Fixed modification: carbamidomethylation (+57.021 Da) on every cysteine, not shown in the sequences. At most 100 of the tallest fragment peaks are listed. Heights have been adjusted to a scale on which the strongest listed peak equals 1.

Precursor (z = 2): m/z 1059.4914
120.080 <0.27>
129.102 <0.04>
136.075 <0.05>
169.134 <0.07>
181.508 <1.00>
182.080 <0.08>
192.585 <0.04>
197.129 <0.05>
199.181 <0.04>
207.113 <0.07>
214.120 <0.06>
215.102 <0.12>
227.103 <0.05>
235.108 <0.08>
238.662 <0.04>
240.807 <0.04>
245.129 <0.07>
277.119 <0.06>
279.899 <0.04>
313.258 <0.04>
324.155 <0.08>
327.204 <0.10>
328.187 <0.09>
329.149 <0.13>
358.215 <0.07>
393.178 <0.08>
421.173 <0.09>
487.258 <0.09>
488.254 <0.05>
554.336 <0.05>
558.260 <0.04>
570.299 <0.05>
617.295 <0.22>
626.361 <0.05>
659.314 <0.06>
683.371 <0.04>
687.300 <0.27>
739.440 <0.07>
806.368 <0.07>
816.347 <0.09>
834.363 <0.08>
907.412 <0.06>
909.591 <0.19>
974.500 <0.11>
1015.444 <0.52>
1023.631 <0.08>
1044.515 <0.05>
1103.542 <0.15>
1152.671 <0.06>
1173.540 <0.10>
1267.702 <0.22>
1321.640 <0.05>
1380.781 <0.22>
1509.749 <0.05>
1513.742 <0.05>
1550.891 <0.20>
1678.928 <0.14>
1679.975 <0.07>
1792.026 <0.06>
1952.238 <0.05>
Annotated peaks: 182.08 (y1 +Y); 329.15 (y2 +F); 1015.44 (y8); 235.11 (b2 +YA); 421.17 (b4 +GE); 617.30 (b6 +PV); 974.50 (b9 +PFI); 1103.54 (b10 +E); 207.11 (a2); 393.18 (a4); 324.16 (internal-EPP); 358.22 (internal-PFI); 487.26 (internal-PFIE); 554.34 (internal-PVPFI); 558.26 (internal-PPESF); 687.30 (internal-PPESFE); 120.08 (immonium F); 136.08 (immonium Y)
Potential peptides:
  YAGEPVPFIEPPESFEFY	90%
Elemental formula: C104H136N18O30
Calculated monoisotopic mass: 2116.9670 Da
Error: +0.6 ppm
Intensity explained: 37%
Bonds covered: 7 of 17
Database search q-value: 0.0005
Protein match: Leucine-rich PPR motif-containing protein, mitochondrial (LRPPRC, P42704)
Position in protein: 1365-1382
Species: Homo sapiens
Measured neutral mass: 2116.968 Da
Peptide ends: one end was not made by the enzyme

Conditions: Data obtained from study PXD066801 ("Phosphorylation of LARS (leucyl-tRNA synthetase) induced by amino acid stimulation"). organism=Homo sapiens. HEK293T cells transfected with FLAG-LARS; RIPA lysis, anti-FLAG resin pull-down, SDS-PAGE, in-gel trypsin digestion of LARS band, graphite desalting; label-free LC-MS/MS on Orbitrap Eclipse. Sample details: strain: HEK293T; material: cells; genotype: overexpression of FLAG-tagged LARS; extract: anti-FLAG affinity purification, in-gel digest of LARS band. Enzymatic digestion was performed using trypsin. The measurements were made on Orbitrap Eclipse.